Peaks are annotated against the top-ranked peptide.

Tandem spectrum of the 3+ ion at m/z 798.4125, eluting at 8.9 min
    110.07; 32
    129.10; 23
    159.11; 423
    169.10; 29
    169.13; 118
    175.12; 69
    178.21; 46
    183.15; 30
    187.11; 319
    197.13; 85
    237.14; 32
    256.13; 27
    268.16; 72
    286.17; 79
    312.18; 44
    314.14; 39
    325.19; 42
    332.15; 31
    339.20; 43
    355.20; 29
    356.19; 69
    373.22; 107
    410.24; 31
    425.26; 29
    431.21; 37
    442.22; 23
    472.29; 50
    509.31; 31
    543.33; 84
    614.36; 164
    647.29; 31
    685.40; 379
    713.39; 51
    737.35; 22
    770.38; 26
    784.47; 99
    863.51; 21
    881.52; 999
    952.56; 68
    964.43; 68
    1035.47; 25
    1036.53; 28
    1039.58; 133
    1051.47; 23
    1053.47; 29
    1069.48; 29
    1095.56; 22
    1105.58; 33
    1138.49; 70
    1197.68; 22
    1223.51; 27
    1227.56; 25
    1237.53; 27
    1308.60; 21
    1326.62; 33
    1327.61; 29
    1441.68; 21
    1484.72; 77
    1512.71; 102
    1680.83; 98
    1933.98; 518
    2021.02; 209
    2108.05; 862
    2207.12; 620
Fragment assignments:
mz,ion
175.12,y(1)
373.22,y(3)
472.29,y(4)
543.33,y(5)
614.36,y(6)
685.40,y(7)
784.47,y(8)
881.52,y(9)
952.56,y(10)
1039.58,y(11)
1680.83,y(17)
1933.98,y(19)
2108.05,y(21)
2207.12,y(22)
187.11,b(2)
286.17,b(3)
713.39,b(7)
1441.68,b(14)
1512.71,b(15)
2021.02,b(21)
356.19,y(3)-NH3
863.51,y(9)-H2O
169.10,b(2)-H2O
268.16,b(3)-H2O
355.20,b(4)-H2O
159.11,a(2)
169.13,PV-CO internal
197.13,PV internal
256.13,SAP internal
339.20,APVA internal
410.24,PVAAA internal
509.31,PVAAAV internal
Suggested sequence: SVVSSPRPPEC[+57.0215]SASAPVAAAVPTR
ID confidence: 0.99
Chemical formula: C101H169N31O34S
Error: -0.5 ppm
Share of listed intensity explained: 85%
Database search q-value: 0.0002

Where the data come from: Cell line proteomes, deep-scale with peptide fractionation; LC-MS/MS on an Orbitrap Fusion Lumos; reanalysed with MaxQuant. Peptides were produced with trypsin as the protease. These spectra were measured on Orbitrap Fusion Lumos.